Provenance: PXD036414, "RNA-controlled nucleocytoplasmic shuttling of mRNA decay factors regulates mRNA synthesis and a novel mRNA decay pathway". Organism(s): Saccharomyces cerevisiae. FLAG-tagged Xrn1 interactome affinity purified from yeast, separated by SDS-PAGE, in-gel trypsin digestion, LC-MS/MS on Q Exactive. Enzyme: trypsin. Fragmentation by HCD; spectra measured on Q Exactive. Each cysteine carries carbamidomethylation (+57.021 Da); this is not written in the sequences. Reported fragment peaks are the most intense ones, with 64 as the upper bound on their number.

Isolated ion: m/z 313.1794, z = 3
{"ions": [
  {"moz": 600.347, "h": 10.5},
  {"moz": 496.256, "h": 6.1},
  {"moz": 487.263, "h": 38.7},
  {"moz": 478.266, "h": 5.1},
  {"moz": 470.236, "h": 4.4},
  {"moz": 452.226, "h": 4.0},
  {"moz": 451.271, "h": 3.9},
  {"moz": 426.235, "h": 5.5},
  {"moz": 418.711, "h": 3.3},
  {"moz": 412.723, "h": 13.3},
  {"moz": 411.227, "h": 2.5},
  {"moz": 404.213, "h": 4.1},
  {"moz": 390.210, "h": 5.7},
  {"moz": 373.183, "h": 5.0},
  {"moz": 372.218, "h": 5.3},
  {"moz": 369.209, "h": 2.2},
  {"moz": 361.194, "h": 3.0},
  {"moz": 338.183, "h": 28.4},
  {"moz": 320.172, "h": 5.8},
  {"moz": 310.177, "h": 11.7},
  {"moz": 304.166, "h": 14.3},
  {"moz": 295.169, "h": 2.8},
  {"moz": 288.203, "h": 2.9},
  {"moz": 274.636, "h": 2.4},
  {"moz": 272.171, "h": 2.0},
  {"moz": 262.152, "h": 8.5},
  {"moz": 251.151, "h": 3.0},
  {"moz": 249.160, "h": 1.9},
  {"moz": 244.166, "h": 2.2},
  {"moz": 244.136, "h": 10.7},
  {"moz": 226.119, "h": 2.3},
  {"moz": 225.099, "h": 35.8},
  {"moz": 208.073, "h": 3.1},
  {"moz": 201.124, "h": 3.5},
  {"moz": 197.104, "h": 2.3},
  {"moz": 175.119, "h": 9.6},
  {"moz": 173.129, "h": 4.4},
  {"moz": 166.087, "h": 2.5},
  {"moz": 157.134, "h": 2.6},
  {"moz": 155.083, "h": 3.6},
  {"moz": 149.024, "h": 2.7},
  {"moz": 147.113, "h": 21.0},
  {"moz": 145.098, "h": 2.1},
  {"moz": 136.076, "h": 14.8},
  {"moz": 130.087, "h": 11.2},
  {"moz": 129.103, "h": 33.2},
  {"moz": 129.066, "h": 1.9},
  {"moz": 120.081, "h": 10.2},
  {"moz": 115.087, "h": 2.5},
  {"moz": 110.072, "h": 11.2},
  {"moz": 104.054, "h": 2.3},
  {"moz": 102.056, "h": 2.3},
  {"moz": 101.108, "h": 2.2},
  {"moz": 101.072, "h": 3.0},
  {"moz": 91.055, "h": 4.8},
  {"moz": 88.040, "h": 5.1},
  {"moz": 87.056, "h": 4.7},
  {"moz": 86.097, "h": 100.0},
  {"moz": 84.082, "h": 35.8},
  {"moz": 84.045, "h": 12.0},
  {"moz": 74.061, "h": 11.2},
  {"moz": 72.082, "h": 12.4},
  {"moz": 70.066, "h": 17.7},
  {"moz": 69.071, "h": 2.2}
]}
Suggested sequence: LSHIPQSR (0.99)
Modifications: none | Calculated mass: 936.5141 Da | Precursor error: +2.4 ppm | Explained intensity: 57% | Bonds covered: 7 of 7 | From protein: Uncharacterized protein YOL098C (YOL098C, Q12496) | Position in protein: 254-261 | Organism: Saccharomyces cerevisiae | Precursor neutral mass: 936.516 Da | Order not shown by the fragments: none
Peaks accounted for: 86.097 is Imm-L/I | 487.263 is y(4) | 225.099 is int(SH) | 338.183 is b(3) | 70.066 is Imm-P | 412.723 is y(7)(2+) | 84.045 is Imm-Q-17 | 110.072 is Imm-H | 244.136 is y(4)(2+) | 600.347 is y(5) | 175.119 is y(1) | 262.152 is y(2) | 320.172 is b(3)-18 | 390.210 is y(3) | 426.235 is int(IPQS) | 373.183 is y(3)-17 | 470.236 is y(4)-17 | 173.129 is a(2) | 404.213 is y(7)-17(2+) | 451.271 is b(4) | 201.124 is b(2) | 251.151 is int(HI) | 101.072 is Imm-Q | 226.119 is int(PQ) | 197.104 is int(SH-28) | 369.209 is y(6)(2+)